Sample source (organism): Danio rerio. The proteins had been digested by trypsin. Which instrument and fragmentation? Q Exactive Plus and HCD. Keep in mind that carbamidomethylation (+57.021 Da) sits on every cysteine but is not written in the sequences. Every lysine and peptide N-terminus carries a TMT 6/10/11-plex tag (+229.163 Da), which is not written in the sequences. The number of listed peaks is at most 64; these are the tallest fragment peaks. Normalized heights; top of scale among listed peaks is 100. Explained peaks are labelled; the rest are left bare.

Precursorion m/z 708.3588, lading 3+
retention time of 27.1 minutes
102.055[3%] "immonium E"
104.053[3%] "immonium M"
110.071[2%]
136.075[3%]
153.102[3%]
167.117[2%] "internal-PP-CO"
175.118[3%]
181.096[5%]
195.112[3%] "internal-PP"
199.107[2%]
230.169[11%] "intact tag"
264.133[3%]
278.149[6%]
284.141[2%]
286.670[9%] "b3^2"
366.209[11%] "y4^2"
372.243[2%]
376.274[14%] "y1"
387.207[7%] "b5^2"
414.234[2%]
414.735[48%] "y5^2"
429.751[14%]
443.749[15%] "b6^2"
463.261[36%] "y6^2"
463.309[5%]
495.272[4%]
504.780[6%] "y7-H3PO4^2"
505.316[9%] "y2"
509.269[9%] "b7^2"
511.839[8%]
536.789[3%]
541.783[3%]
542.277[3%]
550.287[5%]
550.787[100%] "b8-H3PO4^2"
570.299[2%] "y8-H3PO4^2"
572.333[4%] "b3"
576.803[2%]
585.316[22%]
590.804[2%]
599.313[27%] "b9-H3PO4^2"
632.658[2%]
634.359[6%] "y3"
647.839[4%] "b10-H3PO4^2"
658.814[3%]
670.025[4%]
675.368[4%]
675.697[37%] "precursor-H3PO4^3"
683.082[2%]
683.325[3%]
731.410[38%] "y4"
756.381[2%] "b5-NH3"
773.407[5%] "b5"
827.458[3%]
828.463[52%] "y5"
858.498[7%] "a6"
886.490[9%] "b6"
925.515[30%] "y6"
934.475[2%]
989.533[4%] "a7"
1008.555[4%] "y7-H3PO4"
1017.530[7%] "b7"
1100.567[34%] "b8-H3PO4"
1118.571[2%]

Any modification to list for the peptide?
Yes, the peptide bears phosphorylation on T8.

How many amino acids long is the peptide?
The peptide has 14 residues.

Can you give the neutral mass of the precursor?
M = (m/z − 1.00728) × 3 = 2122.055 Da.

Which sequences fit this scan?
RADSNLMT(+79.97)PPPEEK
Confidence: secure

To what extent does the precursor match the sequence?
A theoretical m/z of 708.3585 puts the error at +0.5 ppm.

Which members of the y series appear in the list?
y1, y2, y3, y4, y5 and y6.

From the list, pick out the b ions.
b3, b5, b6 and b7.

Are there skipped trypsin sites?
1 (after R1).